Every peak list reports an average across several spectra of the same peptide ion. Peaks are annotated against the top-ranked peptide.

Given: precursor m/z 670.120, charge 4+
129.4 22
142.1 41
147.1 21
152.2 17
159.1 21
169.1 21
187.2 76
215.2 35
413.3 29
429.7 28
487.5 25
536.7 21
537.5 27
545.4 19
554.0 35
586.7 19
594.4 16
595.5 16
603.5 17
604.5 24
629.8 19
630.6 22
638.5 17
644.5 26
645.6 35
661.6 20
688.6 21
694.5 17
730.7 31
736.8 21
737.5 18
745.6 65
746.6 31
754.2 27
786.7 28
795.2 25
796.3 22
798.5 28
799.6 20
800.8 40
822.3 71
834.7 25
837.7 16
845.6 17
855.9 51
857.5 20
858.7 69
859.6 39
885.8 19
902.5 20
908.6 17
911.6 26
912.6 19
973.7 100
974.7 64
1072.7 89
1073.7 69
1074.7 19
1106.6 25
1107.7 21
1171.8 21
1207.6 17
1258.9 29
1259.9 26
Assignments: 147.1 y1 +K; 545.4 y4 +RIE; 644.5 y5 +V; 745.6 y6 +T; 858.7 y7 +L; 973.7 y8 +D; 487.5 y8 2+; 1072.7 y9 +V; 1171.8 y10 +V; 586.7 y10 2+; 1258.9 y11 +S; 786.7 y14 2+ +VDV; 885.8 y16 2+ +PT; 855.9 y23 3+; 215.2 b2 +LT; 908.6 b8; 1106.6 b10 +PT; 554.0 b10 2+; 603.5 b11 2+ +V; 187.2 a2; 754.2 b14 2+ or y20 3+; 746.6 y6 13C; 859.6 y7 13C; 974.7 y8 13C; 1073.7 y9 13C; 1107.7 b10 13C; 1259.9 y11 13C
Assignment: LTGM[Oxidation]SFRVPTVDVSVVDLTVRIEK (confidence 0.50); alternatively LTGM[Oxidation]SFRVPTVDVSVVDLTVRLEK (confidence 0.50)

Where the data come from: The specimen is from Zea mays. The fragmentation method was HCD. Fragment tolerance: 0.5 m/z.